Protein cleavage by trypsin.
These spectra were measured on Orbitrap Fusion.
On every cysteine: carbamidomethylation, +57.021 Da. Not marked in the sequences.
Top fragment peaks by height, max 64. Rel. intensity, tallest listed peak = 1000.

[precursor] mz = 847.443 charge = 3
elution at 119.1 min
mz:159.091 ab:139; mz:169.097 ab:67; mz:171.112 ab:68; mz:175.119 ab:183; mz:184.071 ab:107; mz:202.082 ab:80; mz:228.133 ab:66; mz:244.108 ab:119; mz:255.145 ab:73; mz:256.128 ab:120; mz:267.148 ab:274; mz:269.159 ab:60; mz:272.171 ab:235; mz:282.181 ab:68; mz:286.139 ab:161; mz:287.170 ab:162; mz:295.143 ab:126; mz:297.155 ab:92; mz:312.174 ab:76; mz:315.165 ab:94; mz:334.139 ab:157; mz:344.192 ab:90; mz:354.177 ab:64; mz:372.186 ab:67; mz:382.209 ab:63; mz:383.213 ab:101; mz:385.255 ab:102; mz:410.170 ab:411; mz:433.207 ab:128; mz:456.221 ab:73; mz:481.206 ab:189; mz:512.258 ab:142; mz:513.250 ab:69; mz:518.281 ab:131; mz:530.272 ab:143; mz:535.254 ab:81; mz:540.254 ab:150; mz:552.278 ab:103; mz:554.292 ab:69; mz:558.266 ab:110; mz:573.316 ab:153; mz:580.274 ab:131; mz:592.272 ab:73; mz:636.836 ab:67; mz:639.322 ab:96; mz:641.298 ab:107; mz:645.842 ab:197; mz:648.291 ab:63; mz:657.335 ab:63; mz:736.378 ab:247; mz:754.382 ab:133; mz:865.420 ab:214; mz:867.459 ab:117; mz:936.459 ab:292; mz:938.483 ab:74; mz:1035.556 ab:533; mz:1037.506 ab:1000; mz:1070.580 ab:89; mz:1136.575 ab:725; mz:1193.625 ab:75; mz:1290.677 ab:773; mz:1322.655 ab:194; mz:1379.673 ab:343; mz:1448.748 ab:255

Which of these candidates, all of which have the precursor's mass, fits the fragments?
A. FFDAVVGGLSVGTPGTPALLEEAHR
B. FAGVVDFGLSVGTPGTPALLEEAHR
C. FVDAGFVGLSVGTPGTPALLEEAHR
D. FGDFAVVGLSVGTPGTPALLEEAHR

Answer: A, FFDAVVGGLSVGTPGTPALLEEAHR.

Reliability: 99%
Explained peaks: 175.119 = y1, 228.133 = int GGL, 256.128 = int GTP, 267.148 = a2, 282.181 = int PAL, 286.139 = int DAV, 295.143 = b2, 312.174 = y2, 334.139 = int FDA, 383.213 = y3, 410.170 = b3, 433.207 = int FDAV, 481.206 = b4, 512.258 = y4, 518.281 = y9^2, 552.278 = a5, 580.274 = b5, 636.836 = y12-18^2, 641.298 = y5, 645.842 = y12^2, 754.382 = y6, 867.459 = y7, 1035.556 = y9, 1193.625 = y11, 1290.677 = y12, 1448.748 = y14
Probably mixed in: GSGLGWVTAEYGMLPR, charge 2, m/z 847.42; its peaks: 202.082 = b3, 272.171 = y2, 315.165 = b4, 372.186 = b5, 385.255 = y3, 558.266 = b6, 573.316 = y5, 657.335 = b7, 736.378 = y6, 865.420 = y7, 936.459 = y8, 1037.506 = y9, 1136.575 = y10, 1322.655 = y11, 1379.673 = y12